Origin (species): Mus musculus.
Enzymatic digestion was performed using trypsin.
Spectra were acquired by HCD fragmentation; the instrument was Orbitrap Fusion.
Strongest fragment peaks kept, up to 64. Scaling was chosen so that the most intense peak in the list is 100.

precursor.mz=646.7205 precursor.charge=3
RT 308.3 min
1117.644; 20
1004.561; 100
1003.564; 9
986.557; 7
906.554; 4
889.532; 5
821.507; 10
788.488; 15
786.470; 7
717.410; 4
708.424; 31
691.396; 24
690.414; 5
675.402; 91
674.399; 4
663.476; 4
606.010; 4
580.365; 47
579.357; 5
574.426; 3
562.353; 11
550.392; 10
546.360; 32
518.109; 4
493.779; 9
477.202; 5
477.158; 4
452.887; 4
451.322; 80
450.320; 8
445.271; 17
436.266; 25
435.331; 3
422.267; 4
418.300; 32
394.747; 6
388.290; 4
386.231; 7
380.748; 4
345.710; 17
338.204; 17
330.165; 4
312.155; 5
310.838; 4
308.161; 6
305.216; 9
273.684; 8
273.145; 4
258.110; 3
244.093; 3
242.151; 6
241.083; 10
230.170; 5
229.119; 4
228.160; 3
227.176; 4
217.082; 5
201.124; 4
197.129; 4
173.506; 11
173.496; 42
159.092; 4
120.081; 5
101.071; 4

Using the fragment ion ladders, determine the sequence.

Converting the precursor at m/z 646.7205 (3+) to neutral mass gives 1937.140 Da.

Series: y; read from: C-terminus; start: water plus a proton (19.018):
y1 451.322: +432.304 = K(+304.21)
y2 580.365: +129.043 = E
y3 708.424: +128.059 = Q
y4 821.507: +113.083 = L/I
Last y ion to whole peptide (MH+): 1116.64 = a gap that this step does not resolve

b series | from N-terminus | start H+ (1.007):
b1 418.300: +417.293 = L/I with the terminal +304.21
b2 546.360: +128.060 = Q
b3 675.402: +129.042 = E
b4 788.488: +113.086 = L/I
b5 889.532: +101.044 = T
b6 1004.561: +115.029 = D
b7 1117.644: +113.083 = L/I

We match the spectrum to [TMTpro]-LQELTDLLQEK[TMTpro], calculated mass 1937.133 Da. The mass differences alone cannot distinguish L from I.

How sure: 99%
Explained peaks: 451.322 y1; 580.365 y2; 708.424 y3; 821.507 y4; 418.300 b1; 546.360 b2; 675.402 b3; 788.488 b4; 889.532 b5; 1004.561 b6; 1117.644 b7; 562.353 y2-H2O; 690.414 y3-H2O; 691.396 y3-NH3; 345.710 y3-H2O 2+; 986.557 b6-H2O; 201.124 internal-DL-CO; 217.082 internal-TD; 227.176 internal-LL; 229.119 internal-DL; 242.151 internal-LQ; 258.110 internal-QE; 312.155 internal-LTD-H2O; 330.165 internal-LTD; 101.071 Imm-Q; 305.216 cleaved tag